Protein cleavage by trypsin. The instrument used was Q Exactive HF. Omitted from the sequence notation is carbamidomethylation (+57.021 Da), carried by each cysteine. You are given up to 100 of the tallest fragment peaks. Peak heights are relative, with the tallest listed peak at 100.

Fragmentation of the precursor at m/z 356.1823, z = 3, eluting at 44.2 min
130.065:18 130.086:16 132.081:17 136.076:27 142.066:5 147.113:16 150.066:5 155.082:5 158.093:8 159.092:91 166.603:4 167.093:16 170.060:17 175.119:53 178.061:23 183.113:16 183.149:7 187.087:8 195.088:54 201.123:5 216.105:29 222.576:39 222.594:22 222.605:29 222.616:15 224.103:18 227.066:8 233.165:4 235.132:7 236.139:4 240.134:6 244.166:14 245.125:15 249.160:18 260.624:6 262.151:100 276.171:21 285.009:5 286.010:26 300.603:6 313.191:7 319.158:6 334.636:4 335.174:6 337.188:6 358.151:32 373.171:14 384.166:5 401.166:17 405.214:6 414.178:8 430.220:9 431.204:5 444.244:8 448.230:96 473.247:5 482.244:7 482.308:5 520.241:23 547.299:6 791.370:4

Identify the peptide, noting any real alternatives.
FKEDVWSR [0.99]

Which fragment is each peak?
158.093 y(1)-NH3 | 159.092 Imm-W | 175.119 y(1) | 216.105 y(3)-NH3^2 | 245.125 y(2)-NH3 | 260.624 b(4)^2 | 262.151 y(2) | 276.171 b(2) | 373.171 int(KED) | 405.214 b(3) | 430.220 y(3)-H2O | 431.204 y(3)-NH3 | 448.230 y(3) | 520.241 b(4) | 547.299 y(4) | 791.370 y(6)

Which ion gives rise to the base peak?
m/z 262.151 is identified as y(2), representing the last 2 residues (SR), charge 1+.